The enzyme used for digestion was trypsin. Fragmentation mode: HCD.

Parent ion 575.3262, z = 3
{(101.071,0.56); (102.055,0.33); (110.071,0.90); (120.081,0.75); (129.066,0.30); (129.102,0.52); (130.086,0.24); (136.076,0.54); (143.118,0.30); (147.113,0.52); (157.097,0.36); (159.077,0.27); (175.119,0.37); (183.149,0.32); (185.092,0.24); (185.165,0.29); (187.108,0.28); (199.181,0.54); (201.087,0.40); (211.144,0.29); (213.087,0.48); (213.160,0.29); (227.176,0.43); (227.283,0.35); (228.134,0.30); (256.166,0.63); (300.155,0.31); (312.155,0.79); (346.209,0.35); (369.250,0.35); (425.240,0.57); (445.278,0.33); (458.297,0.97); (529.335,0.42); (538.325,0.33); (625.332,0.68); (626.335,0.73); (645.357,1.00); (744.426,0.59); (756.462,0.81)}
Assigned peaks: 458.30 is y4 | 756.46 is y8 | 312.16 is b3 | 256.17 is y5-H2O++ | 425.24 is b4 | 147.11 is y1 | 129.10 is y1-H2O | 213.09 is b2 | 529.34 is y5 | 538.33 is b5 | 228.13 is int(GGL) | 130.09 is y1-NH3 | 185.09 is a2
Ranking: {"PDVIINTGSAGGLAPTLK": 0.90}
Molecular formula: C76H130N20O25 | Theoretical neutral mass: 1722.9516 Da | Precursor mass error: +3.0 ppm | Share of listed intensity explained: 36%